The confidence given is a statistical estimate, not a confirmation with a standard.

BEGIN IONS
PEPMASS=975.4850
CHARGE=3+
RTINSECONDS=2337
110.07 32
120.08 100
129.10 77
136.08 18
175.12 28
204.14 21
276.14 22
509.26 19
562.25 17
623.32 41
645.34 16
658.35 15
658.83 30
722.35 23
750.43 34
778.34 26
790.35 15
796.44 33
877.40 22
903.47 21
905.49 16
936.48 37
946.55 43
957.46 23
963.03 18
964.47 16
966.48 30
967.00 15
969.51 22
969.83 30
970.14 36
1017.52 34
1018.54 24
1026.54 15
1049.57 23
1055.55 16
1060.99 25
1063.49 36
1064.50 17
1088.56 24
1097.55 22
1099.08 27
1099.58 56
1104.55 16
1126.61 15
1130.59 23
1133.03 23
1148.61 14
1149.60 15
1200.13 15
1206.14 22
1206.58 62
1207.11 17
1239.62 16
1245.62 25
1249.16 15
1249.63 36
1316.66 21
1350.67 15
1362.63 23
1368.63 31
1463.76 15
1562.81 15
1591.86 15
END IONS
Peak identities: 204.14 = y2, 562.25 = y5, 778.34 = y7, 877.40 = y8, 1063.49 = y9, 1362.63 = y12, 903.47 = b8, 1017.52 = b9, 509.26 = b9^2, 1130.59 = b10, 1245.62 = b11, 623.32 = b11^2, 1316.66 = b12, 658.83 = b12^2, 1463.76 = b13, 1562.81 = b14, 1239.62 = b22^2, 129.10 = y1-18, 722.35 = y13-18^2, 120.08 = Imm-F
Top hit: LGQRVDSFNIDAFVNGKWVCIDNEGK
Reliability: 99%
Modifications: none
Chemical formula: C129H198N36O40S
Calculated monoisotopic mass: 2923.4287 Da
Precursor mass error: +1.5 ppm
Bond coverage: 13 of 25
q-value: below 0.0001
Protein: alpha-L-fucosidase (Amuc_0392, B2UNB9)
Residues: 432-457
Protein's organism: Akkermansia muciniphila
Measured neutral mass: 2923.433 Da

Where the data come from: The sample was prepared from Akkermansia muciniphila ATCC BAA-835. Sample details: strain: MucT (ATCC BAA-835); material: cells; medium: basal medium; treatment: vehicle control; time: 21 h. Cleaved with trypsin. How were the spectra acquired? On Orbitrap Exploris 480, using HCD.